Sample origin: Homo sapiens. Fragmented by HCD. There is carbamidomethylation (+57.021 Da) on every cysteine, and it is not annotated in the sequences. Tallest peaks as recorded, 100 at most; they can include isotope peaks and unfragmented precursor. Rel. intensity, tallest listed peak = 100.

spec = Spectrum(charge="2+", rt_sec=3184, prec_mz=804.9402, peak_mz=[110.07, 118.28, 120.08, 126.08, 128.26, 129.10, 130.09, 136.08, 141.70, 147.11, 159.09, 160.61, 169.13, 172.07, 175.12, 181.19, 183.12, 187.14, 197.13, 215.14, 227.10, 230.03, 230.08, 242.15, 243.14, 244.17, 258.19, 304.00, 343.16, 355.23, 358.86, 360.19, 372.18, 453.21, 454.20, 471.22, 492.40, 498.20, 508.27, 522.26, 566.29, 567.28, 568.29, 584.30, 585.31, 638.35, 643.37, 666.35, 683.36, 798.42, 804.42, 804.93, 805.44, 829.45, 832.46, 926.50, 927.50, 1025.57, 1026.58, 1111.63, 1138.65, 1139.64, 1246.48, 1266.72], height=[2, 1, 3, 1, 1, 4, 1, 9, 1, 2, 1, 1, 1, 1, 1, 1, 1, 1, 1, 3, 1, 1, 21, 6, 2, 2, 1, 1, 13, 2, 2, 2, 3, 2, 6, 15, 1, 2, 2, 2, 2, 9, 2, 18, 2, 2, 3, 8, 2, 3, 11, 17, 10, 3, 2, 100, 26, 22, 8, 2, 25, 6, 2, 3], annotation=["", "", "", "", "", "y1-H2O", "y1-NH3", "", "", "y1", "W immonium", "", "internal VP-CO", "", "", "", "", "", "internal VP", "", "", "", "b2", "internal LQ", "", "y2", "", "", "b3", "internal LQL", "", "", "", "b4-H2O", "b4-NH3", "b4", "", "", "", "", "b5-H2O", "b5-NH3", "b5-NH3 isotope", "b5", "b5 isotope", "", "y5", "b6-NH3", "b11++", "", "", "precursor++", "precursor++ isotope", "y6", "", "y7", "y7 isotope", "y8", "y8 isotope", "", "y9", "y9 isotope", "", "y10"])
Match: DNLQLVPWGWRPK
Estimated probability: 0.99
PTMs: none
Share of listed intensity explained: 83%
Protein's organism: Homo sapiens
Residues the ladder does not order: D1-N2, G9-R11